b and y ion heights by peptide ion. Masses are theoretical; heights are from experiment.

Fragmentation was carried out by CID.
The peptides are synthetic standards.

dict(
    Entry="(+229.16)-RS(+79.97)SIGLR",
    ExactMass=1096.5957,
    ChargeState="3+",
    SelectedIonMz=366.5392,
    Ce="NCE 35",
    mz_array=[173.116,175.119,193.639,273.174,277.138,288.203,320.654,345.224,356.673,377.197,386.271,405.707,458.309,462.249,545.341,640.302],
    intensity_array=[2,17,13,4,77,28,17,100,15,26,2,12,11,12,43,1],
    ion=["y3(2+)","y1","b1(2+)","y5(2+)","b2(2+)","y2","b3(2+)","y3","y6(2+)","b4(2+)","b1","b5(2+)","y4","b6(2+)","y5","b3"]
)

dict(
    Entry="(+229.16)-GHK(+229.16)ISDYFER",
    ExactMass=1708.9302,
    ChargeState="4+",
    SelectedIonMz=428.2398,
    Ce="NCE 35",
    mz_array=[175.119,212.629,226.119,261.174,287.192,298.869,304.162,307.650,327.880,366.222,391.258,408.680,420.576,447.800,451.230,465.222,469.599,491.316,512.613,548.829,614.293,630.361,643.851,703.895,729.320,816.352],
    intensity_array=[4,18,2,18,2,24,8,5,27,73,100,3,2,14,24,2,2,4,2,21,19,7,2,1,12,20],
    ion=["y1","b2(2+)","y3(2+)","b3(3+)","b1","b4(3+)","y2","y4(2+)","b5(3+)","b6(3+)","b3(2+)","y6(2+)","b7(3+)","b4(2+)","y3","y7(2+)","b8(3+)","b5(2+)","b9(3+)","b6(2+)","y4","b7(2+)","y8(2+)","b8(2+)","y5","y6"]
)

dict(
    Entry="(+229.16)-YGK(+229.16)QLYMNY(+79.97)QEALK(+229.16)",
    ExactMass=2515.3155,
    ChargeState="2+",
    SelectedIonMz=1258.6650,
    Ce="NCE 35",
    mz_array=[376.276,393.234,450.255,489.360,560.397,587.789,653.309,671.883,689.440,728.905,791.383,807.513,817.498,850.420,914.449,935.571,978.970,1014.489,1034.041,1048.656,1060.528,1062.552,1071.031,1174.571,1211.719,1305.611,1342.759,1456.802,1468.674,1581.759,1699.832,1827.891,1956.933],
    intensity_array=[30,4,3,24,34,1,2,12,15,5,2,39,7,4,10,64,25,22,10,71,20,33,42,28,100,41,34,31,50,26,7,10,22],
    ion=["y1","b1","b2","y2","y3","y7(2+)","y8(2+)","b7(2+)","y4","b8(2+)","y10(2+)","b3","y5","b9(2+)","b10(2+)","b4","b11(2+)","b12(2+)","y12(2+)","b5","y6","y13(2+)","b13(2+)","y7","b6","y8","b7","b8","y9","y10","b9","b10","b11"]
)

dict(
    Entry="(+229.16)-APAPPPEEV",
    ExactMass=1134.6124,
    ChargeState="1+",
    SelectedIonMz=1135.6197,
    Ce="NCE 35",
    mz_array=[398.260,469.297,473.224,566.350,570.277,667.330,738.367,835.420,889.498,1018.541],
    intensity_array=[1,18,5,2,20,100,1,15,8,14],
    ion=["b2","b3","y4","b4","y5","y6","y7","y8","b7","b8"]
)

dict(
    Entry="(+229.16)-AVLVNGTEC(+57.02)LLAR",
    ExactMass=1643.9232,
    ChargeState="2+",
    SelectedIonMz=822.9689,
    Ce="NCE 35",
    mz_array=[246.156,301.207,359.240,400.276,472.324,513.360,612.428,632.355,726.471,761.397,783.493,862.445,884.540,919.467,1013.583,1033.510,1132.578,1173.614,1245.662,1286.698,1344.730,1399.782,1470.819],
    intensity_array=[3,54,5,83,4,100,62,50,34,10,16,9,15,45,31,94,77,15,81,13,48,12,15],
    ion=["y2","b1","y3","b2","y4","b3","b4","y5","b5","y6","b6","y7","b7","y8","b8","y9","y10","b9","y11","b10","y12","b11","b12"]
)